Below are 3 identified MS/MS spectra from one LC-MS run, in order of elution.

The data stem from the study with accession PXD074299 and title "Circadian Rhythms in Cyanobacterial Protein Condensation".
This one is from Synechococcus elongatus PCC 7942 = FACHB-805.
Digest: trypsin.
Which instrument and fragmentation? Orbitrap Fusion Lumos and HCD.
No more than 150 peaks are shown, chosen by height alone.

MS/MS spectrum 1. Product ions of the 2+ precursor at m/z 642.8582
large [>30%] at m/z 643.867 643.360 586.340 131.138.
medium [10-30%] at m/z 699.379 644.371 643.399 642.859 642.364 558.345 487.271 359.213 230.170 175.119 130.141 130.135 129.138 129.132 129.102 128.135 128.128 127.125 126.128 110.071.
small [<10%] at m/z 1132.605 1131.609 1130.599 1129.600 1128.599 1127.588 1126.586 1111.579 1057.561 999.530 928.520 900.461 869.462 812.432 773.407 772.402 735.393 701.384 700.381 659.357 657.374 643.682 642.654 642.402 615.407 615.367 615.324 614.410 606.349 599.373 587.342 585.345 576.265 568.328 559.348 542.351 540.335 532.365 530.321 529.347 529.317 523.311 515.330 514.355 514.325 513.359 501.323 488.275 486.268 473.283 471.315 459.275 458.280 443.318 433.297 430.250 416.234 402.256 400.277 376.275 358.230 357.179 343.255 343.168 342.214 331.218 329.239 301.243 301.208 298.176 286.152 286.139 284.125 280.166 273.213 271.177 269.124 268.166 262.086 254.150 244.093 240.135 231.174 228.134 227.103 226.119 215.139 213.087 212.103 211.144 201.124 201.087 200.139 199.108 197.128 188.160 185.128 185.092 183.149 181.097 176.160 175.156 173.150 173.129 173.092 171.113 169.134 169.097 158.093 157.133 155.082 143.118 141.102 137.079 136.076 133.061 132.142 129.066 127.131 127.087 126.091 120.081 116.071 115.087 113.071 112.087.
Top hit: [TMT6plex]-AGIDPEGLQR (confidence 99%)
Interpreted peaks:
112.087 R-NH3 immonium
126.128 tag reporter
127.125 tag reporter
127.131 tag reporter
128.128 tag reporter
128.135 tag reporter
129.132 tag reporter
129.138 tag reporter
130.135 tag reporter
130.141 tag reporter
131.138 tag reporter
132.142 tag reporter 13C
158.093 y1-NH3
175.119 y1
230.170 cleaved tag
231.174 cleaved tag 13C
273.213 a1
284.125 internal PEG
286.139 internal GID
286.152 y2-NH3
301.208 b1
358.230 b2
443.318 a3
471.315 b3
473.283 y4
558.345 a4
559.348 a4 13C
568.328 b4-H2O
586.340 b4
587.342 b4 13C
642.859 prec²⁺
699.379 y6
700.381 y6 13C
701.384 y6 13C2
812.432 b6
869.462 b7

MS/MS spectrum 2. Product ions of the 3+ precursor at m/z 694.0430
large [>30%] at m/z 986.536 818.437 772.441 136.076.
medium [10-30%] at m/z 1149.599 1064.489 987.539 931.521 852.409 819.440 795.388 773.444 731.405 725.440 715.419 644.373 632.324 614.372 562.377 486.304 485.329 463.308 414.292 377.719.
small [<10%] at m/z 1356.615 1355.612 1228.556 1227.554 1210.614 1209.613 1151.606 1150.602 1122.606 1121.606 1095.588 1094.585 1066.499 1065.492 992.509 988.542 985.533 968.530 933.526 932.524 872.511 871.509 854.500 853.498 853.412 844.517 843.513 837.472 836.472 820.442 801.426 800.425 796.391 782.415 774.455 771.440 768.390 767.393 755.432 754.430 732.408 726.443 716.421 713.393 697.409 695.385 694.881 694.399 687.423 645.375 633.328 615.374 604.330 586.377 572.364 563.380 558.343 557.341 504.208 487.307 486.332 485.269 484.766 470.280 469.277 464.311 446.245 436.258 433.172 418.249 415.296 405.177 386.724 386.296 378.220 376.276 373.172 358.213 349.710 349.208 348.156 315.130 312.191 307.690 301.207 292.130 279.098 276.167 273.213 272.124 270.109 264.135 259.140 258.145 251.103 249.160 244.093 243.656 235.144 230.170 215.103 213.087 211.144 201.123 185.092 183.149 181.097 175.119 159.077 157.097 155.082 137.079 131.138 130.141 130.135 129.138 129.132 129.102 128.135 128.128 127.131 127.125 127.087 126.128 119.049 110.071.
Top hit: [TMT6plex]-AIAETGVDYISSSAPITR (confidence 99%)
Interpreted peaks:
126.128 tag reporter
127.125 tag reporter
127.131 tag reporter
128.128 tag reporter
128.135 tag reporter
129.102 internal GV-CO
129.132 tag reporter
129.138 tag reporter
130.135 tag reporter
130.141 tag reporter
131.138 tag reporter
136.076 Y immonium
137.079 Y immonium 13C
157.097 internal GV
159.077 internal TG
175.119 y1
183.149 internal PI-CO
201.123 internal IS
211.144 internal PI
215.103 internal VD
230.170 cleaved tag
235.144 y4-NH3²⁺
243.656 y4²⁺
251.103 internal DY-CO
258.145 internal TGV
259.140 y2-NH3
272.124 internal GVD
273.213 a1
276.167 y2
279.098 internal DY
301.207 b1
312.191 internal PIT
373.172 internal TGVD
386.296 a2
414.292 b2
415.296 b2 13C
469.277 y4-NH3
470.280 y4-NH3 13C
485.329 b3
486.304 y4
486.332 b3 13C
487.307 y4 13C
557.341 y5
558.343 y5 13C
586.377 a4
614.372 b4
615.374 b4 13C
644.373 y6
645.375 y6 13C
687.423 a5
697.409 b5-H2O
713.393 y7-H2O
715.419 b5
716.421 b5 13C
731.405 y7
732.408 y7 13C
754.430 b6-H2O
755.432 b6-H2O 13C
772.441 b6
773.444 b6 13C
774.455 b6 13C2
800.425 y8-H2O
801.426 y8-H2O 13C
818.437 y8
819.440 y8 13C
820.442 y8 13C2
843.513 a7
844.517 a7 13C
853.498 b7-H2O
854.500 b7-H2O 13C
871.509 b7
872.511 b7 13C
931.521 y9
932.524 y9 13C
933.526 y9 13C2
968.530 b8-H2O
986.536 b8
987.539 b8 13C
988.542 b8 13C2
1094.585 y10
1095.588 y10 13C
1121.606 a9
1122.606 a9 13C
1149.599 b9
1150.602 b9 13C
1151.606 b9 13C2
1209.613 y11
1210.614 y11 13C
Further peaks fit a co-eluting peptide: [TMT6plex]-SEWYGPDYQYVSK[TMT6plex] (3+), giving y1 376.276, b2 446.245, y2 463.308, y3 562.377, b3 632.324, y4 725.440, b4 795.388, b5 852.409, b7 1064.489, b8 1227.554, b9 1355.612

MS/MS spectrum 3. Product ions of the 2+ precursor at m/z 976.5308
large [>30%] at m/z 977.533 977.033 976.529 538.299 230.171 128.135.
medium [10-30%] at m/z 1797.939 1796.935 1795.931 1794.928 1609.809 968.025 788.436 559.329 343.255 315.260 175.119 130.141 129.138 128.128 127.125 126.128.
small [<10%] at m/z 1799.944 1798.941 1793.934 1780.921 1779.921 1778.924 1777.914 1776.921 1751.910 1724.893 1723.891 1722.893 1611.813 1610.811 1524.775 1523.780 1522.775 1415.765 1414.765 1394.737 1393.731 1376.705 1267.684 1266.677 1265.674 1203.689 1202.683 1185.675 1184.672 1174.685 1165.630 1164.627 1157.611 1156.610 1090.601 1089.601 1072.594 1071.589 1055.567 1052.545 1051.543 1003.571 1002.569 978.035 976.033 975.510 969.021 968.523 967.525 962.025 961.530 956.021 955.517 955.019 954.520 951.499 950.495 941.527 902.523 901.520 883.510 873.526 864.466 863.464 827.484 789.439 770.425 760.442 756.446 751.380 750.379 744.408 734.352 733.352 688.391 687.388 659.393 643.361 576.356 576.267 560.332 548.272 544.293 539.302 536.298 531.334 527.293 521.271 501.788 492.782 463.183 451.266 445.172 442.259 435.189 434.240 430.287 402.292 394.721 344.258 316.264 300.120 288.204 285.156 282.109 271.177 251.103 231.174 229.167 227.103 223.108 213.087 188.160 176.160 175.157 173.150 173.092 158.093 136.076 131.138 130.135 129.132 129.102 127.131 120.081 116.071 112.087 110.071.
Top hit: [TMT6plex]-LSEQTITSLPDSYLR (confidence 99%)
Interpreted peaks:
112.087 R-NH3 immonium
126.128 tag reporter
127.125 tag reporter
127.131 tag reporter
128.128 tag reporter
128.135 tag reporter
129.132 tag reporter
129.138 tag reporter
130.135 tag reporter
130.141 tag reporter
131.138 tag reporter
136.076 Y immonium
158.093 y1-NH3
175.119 y1
213.087 internal PD
223.108 internal SY-CO
230.171 cleaved tag
231.174 cleaved tag 13C
251.103 internal SY
271.177 y2-NH3
282.109 internal PDS-H2O
288.204 y2
300.120 internal PDS
315.260 a1
316.264 a1 13C
343.255 b1
344.258 b1 13C
402.292 a2
430.287 b2
434.240 y3-NH3
451.266 y3
463.183 internal PDSY
521.271 y4-NH3
531.334 a3
538.299 y4
539.302 y4 13C
559.329 b3
560.332 b3 13C
576.267 internal PDSYL
659.393 a4
687.388 b4
688.391 b4 13C
733.352 y6-NH3
734.352 y6-NH3 13C
750.379 y6
751.380 y6 13C
760.442 a5
770.425 b5-H2O
788.436 b5
789.439 b5 13C
863.464 y7
864.466 y7 13C
873.526 a6
883.510 b6-H2O
901.520 b6
902.523 b6 13C
950.495 y8
951.499 y8 13C
967.525 prec-H2O²⁺
968.025 prec-NH3²⁺
968.523 prec-NH3²⁺ 13C
969.021 prec-NH3²⁺ 13C2
976.529 prec²⁺
977.033 prec²⁺ 13C
977.533 prec²⁺ 13C2
978.035 prec²⁺ 13C3
1002.569 b7
1003.571 b7 13C
1051.543 y9
1052.545 y9 13C
1071.589 b8-H2O
1072.594 b8-H2O 13C
1089.601 b8
1090.601 b8 13C
1164.627 y10
1165.630 y10 13C
1174.685 a9
1184.672 b9-H2O
1185.675 b9-H2O 13C
1202.683 b9
1203.689 b9 13C
1265.674 y11
1266.677 y11 13C
1267.684 y11 13C2
1376.705 y12-NH3
1393.731 y12
1394.737 y12 13C
1414.765 b11
1415.765 b11 13C
1522.775 y13
1523.780 y13 13C
1524.775 y13 13C2
1609.809 y14
1610.811 y14 13C
1611.813 y14 13C2